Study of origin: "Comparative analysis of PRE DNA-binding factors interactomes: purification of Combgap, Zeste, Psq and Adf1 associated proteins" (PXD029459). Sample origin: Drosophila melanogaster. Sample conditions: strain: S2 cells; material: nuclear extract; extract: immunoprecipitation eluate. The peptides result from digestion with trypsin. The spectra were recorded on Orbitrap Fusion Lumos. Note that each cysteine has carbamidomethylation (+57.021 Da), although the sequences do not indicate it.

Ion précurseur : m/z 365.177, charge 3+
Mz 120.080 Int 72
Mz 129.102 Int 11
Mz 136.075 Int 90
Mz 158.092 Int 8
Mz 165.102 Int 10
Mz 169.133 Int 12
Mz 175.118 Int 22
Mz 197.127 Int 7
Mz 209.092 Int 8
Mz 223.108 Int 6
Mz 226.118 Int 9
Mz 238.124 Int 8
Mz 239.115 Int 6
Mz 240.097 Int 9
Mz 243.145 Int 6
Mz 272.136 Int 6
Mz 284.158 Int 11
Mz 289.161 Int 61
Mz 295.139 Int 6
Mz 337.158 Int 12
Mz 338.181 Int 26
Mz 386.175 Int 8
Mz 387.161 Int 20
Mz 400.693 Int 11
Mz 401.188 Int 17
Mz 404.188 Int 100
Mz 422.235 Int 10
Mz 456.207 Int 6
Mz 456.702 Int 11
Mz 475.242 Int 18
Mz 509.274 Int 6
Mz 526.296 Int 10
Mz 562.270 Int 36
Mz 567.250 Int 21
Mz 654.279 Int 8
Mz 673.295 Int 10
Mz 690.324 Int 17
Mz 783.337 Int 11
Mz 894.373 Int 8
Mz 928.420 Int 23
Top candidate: FQQQSHYR, probability 98%
Modifications: none; Matched intensity: 63%; Bonds covered: 5 of 7; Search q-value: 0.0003; From protein: Quaking related 58E-2, isoform A (qkr58E-2, Q9W254); Precursor neutral mass: 1092.509 Da
Peak assignments: 120.080 immonium F, 136.075 immonium Y, 158.092 y1-NH3, 175.118 y1, 238.124 y3^2, 337.158 y5-NH3^2, 338.181 y2, 386.175 b3-H2O, 387.161 b3-NH3, 400.693 y6-H2O^2, 401.188 y6-NH3^2, 404.188 b3, 475.242 y3, 562.270 y4, 673.295 y5-NH3, 690.324 y5